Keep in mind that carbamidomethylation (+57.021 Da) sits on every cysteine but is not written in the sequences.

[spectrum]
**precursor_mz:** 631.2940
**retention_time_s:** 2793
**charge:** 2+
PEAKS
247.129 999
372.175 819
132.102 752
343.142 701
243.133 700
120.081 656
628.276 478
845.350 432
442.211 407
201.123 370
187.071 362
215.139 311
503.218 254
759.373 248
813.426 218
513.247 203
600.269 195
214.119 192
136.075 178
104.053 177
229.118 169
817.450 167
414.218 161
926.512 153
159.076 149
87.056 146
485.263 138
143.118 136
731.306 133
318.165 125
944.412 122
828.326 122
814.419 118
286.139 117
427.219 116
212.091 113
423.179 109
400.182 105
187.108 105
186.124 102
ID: IEEMPMNVADL
Est. probability: 99%
PTMs: none
Formula: C53H88N12O19S2
Monoisotopic mass: 1260.5730 Da
Error: +0.3 ppm
Intensity explained: 76%
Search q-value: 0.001
Protein: Eukaryotic initiation factor 4A (NEZAVI_LOCUS6332, A0A9P0H688)
Precursor neutral mass: 1260.573 Da
Termini: one end was not made by the enzyme
Ion assignments: {"imm. N": 87.06, "imm. M": 104.05, "y1": 132.10, "int AD-CO": 159.08, "int NV-CO": 186.12, "int AD": 187.07, "int NV": 214.12, "a2": 215.14, "y2-H2O": 229.12, "b2": 243.13, "y2": 247.13, "int VAD": 286.14, "y3": 318.17, "int PMN": 343.14, "b3": 372.18, "int NVAD": 400.18, "int PMNV": 442.21, "b4": 503.22, "int PMNVA": 513.25, "b5": 600.27, "int PMNVAD": 628.28, "b6": 731.31, "y7": 759.37, "b7-NH3": 828.33, "b7": 845.35, "b8": 944.41}

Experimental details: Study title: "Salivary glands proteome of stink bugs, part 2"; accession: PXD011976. The sample analysed here came from Nezara viridula. Sample conditions: material: salivary glands; sex and stage: mature female; extract: soluble protein extract, trypsin digest. The digest was prepared with trypsin. Measurements were performed with Q Exactive Plus as the instrument.